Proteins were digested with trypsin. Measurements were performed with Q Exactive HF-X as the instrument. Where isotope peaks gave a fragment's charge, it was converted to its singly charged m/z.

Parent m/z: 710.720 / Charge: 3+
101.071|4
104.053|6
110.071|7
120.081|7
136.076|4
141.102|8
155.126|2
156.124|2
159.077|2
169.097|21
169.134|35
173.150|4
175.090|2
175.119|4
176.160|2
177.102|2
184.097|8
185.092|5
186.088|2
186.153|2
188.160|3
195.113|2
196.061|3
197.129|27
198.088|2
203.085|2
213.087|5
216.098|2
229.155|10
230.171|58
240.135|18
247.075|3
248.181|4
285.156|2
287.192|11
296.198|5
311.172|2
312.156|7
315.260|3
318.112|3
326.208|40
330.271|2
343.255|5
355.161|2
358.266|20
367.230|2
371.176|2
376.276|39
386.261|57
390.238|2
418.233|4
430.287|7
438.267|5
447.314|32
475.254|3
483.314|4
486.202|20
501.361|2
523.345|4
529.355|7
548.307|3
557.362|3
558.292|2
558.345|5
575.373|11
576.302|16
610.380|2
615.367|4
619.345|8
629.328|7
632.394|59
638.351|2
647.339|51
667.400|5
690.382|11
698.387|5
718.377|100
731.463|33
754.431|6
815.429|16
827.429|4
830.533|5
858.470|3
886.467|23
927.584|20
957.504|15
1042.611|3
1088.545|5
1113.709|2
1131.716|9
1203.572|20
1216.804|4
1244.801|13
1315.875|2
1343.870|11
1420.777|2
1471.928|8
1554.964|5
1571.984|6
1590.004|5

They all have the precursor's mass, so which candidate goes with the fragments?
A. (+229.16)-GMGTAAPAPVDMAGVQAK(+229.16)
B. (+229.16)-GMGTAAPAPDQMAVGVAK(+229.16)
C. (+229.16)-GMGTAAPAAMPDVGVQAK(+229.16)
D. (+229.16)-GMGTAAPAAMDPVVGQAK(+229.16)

Candidate D: (+229.16)-GMGTAAPAAMDPVVGQAK(+229.16). How many b and y ions match? 12 for A, 10 for B, 16 for C and 19 for D.

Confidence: confident, 99%
Annotated peaks: immonium Q at 101.071 | immonium M at 104.053 | AP-CO internal at 141.102 | GT internal at 159.077 | AP internal at 169.097 | PV-CO internal at 169.134 | AM-CO internal at 175.090 | DP-CO internal at 185.092 | GQ internal at 186.088 | PV internal at 197.129 | AM internal at 203.085 | DP internal at 213.087 | cleaved tag at 230.171 | AAP internal at 240.135 | MD internal at 247.075 | VGQ internal at 285.156 | b1 at 287.192 | PVV internal at 296.198 | AAPA internal at 311.172 | DPV internal at 312.156 | AMD internal at 318.112 | y1-H2O at 358.266 | PAAM internal at 371.176 | y1 at 376.276 | a2 at 390.238 | b2 at 418.233 | y2-NH3 at 430.287 | y2 at 447.314 | b3 at 475.254 | PAAMD internal at 486.202 | a4 at 548.307 | y3-H2O at 557.362 | b4-H2O at 558.292 | y3-NH3 at 558.345 | y3 at 575.373 | b4 at 576.302 | y4-NH3 at 615.367 | a5 at 619.345 | b5-H2O at 629.328 | y4 at 632.394 | b5 at 647.339 | a6 at 690.382 | y12-NH3++ at 698.387 | b6 at 718.377 | y5 at 731.463 | b7 at 815.429 | y6 at 830.533 | a8 at 858.470 | b8 at 886.467 | y7 at 927.584 | b9 at 957.504 | y8 at 1042.611 | b10 at 1088.545 | b11 at 1203.572